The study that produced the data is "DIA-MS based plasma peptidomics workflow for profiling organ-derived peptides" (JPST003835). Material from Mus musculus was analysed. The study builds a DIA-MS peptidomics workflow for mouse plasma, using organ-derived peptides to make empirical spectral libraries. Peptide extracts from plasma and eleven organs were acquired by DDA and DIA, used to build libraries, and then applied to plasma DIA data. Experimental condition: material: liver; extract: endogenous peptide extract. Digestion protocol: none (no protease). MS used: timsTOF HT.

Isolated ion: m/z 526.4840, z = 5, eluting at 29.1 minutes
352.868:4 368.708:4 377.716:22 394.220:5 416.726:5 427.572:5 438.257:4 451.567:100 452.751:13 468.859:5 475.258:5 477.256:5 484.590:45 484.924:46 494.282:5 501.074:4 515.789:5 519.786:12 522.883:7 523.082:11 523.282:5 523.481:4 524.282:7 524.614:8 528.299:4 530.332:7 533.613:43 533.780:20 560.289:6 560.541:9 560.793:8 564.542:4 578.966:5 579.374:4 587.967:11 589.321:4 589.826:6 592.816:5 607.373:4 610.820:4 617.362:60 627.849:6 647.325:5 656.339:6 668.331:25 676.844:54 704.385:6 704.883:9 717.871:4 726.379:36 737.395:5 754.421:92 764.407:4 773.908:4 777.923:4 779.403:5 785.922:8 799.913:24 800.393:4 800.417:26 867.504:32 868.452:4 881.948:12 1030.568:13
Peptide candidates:
1. RRPPGREAYPGDVFYLHSRLLE, 0.90
Mods: none; Calculated monoisotopic mass: 2627.3721 Da; Bonds covered: 8 of 21; From protein: ATP synthase F(1) complex subunit alpha, mitochondrial (Atp5f1a, Q03265); Location: 329-350; Order not fixed by the main ion series: R1-P10, G11-D12, R19-E22
Peak assignments:
352.868 4 n/a
368.708 4 y6-H2O^2
377.716 22 y6^2
394.220 5 b10^3
416.726 5 b7-NH3^2
427.572 5 n/a
438.257 4 n/a
451.567 100 b12^3
452.751 13 n/a
468.859 5 n/a
475.258 5 n/a
477.256 5 n/a
484.590 45 b13^3
484.924 46 b13^3 isotope
494.282 5 LHSR internal
501.074 4 n/a
515.789 5 y8^2
519.786 12 n/a
522.883 7 parent-H2O^5
523.082 11 parent-NH3^5
523.282 5 parent-NH3^5 isotope
523.481 4 parent-NH3^5 2nd isotope
524.282 7 n/a
524.614 8 n/a
528.299 4 n/a
530.332 7 y4
533.613 43 b14^3
533.780 20 b9-NH3^2
560.289 6 n/a
560.541 9 n/a
560.793 8 n/a
564.542 4 n/a
578.966 5 n/a
579.374 4 n/a
587.967 11 b15^3
589.321 4 y9^2
589.826 6 n/a
592.816 5 n/a
607.373 4 n/a
610.820 4 b11-NH3^2
617.362 60 y5
627.849 6 n/a
647.325 5 n/a
656.339 6 n/a
668.331 25 b12-NH3^2
676.844 54 b12^2
704.385 6 n/a
704.883 9 n/a
717.871 4 b13-NH3^2
726.379 36 b13^2
737.395 5 y6-NH3
754.421 92 y6
764.407 4 y13-H2O^2
773.908 4 n/a
777.923 4 n/a
779.403 5 n/a
785.922 8 n/a
799.913 24 b14^2
800.393 4 n/a
800.417 26 b14^2 isotope
867.504 32 y7
868.452 4 n/a
881.948 12 y15-NH3^2
1030.568 13 y8